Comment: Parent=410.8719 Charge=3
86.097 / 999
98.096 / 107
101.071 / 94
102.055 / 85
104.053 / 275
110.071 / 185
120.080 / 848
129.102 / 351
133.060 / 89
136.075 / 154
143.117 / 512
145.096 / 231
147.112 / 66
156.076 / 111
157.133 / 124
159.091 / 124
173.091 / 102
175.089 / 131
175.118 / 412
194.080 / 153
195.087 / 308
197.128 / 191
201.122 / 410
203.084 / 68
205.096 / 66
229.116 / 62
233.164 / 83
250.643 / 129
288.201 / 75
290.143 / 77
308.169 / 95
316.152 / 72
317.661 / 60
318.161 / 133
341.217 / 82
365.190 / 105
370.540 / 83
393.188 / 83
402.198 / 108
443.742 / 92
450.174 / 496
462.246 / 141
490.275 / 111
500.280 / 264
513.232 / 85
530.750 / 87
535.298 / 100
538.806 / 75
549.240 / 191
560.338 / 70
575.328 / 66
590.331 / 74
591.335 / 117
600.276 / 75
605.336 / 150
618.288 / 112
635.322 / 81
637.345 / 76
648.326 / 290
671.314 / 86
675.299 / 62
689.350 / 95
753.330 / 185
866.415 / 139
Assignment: [Carbamidomethyl]-IGHLGFVC[Carbamidomethyl]DR (confidence 45%); or IGH[Carbamidomethyl]LGFVC[Carbamidomethyl]DR (confidence 25%)
These differ only in where the modification sits.
Fragment annotation (top candidate):
imm(L/I) 86.10
imm(F) 120.08
a1 143.12
y3 450.17
y1 175.12
internal GH 195.09
y4 549.24
y6 753.33
imm(H) 110.07
y7 866.42
b3 365.19
b5 535.30
internal GHL 308.17
y9(2+) 530.75
y2 290.14
internal GF 205.10

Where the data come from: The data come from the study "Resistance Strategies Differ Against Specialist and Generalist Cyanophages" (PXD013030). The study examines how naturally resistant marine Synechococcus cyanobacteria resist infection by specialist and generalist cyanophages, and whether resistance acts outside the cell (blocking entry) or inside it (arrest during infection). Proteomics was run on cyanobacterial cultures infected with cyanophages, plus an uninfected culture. Conditions of this sample: organism: Synechococcus; treatment: cyanophage infection. The enzyme used for digestion was trypsin. Instrument: Q Exactive; fragmentation: HCD.